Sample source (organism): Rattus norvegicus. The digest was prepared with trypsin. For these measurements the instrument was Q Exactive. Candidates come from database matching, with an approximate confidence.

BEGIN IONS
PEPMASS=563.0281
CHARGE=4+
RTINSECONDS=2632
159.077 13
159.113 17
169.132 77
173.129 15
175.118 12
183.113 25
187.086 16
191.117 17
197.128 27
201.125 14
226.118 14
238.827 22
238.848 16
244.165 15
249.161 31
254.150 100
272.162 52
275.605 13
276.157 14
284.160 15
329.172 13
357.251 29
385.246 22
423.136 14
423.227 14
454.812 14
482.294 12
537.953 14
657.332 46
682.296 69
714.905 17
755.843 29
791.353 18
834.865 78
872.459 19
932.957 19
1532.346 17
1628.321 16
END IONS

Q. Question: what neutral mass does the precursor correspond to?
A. The calculation (m/z − 1.00728) × 4 returns 2248.083 Da.

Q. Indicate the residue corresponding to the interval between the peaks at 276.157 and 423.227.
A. The residue mass of phenylalanine (F) is 147.068, which matches the gap of 147.070.

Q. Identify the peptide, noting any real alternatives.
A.
1. LSAIPVSAFC(+57.02)DSESKPHFEK	0.99

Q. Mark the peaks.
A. 159.077 -> internal-SA, 169.132 -> internal-PV-CO, 173.129 -> a2, 183.113 -> b2-H2O, 197.128 -> internal-PV, 201.125 -> b2, 244.165 -> a3, 254.150 -> b3-H2O, 272.162 -> b3, 276.157 -> y2, 284.160 -> internal-PVS, 329.172 -> y5++, 357.251 -> a4, 385.246 -> b4, 423.136 -> internal-FC(+57.02)D, 423.227 -> y3, 482.294 -> b5, 657.332 -> y5, 682.296 -> y11++, 755.843 -> y12++, 791.353 -> y13++, 834.865 -> y14++, 872.459 -> y7